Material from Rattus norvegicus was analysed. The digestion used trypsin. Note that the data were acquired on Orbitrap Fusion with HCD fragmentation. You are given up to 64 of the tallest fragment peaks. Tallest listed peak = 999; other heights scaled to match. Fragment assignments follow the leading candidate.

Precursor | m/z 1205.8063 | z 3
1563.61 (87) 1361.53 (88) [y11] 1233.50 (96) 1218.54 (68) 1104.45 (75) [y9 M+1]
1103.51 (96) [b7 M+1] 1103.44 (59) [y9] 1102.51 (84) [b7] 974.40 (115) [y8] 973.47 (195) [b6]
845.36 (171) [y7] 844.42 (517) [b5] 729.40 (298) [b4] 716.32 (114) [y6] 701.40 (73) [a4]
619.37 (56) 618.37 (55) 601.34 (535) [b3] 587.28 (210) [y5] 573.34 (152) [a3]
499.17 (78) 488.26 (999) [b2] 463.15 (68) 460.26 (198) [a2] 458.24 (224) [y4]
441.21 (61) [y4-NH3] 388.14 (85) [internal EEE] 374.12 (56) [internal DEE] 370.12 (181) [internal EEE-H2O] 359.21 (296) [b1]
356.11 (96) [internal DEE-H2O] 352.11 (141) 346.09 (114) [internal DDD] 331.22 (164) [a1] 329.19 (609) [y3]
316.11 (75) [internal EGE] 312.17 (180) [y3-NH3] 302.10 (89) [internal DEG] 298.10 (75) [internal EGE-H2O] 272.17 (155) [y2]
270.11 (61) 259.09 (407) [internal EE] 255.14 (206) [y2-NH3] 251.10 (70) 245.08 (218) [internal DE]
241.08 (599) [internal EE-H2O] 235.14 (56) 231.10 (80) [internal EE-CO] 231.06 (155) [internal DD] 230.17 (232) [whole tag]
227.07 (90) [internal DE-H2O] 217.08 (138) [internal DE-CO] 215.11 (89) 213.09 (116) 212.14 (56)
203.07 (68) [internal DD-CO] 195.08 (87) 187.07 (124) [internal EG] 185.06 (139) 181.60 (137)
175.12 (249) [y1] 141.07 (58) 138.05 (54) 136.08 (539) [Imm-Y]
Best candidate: [TMT6plex]-EEIQDEEDDDDYVDEGEEEEEEEEEGPR
Confidence in the match: 99%
Lower-ranked matches: none close
Calculated monoisotopic mass: 3614.4026 Da | Intensity explained: 86% | Cleavages seen: 17 of 27 | Precursor neutral mass: 3614.397 Da | Stretches of unproven order: D8-E17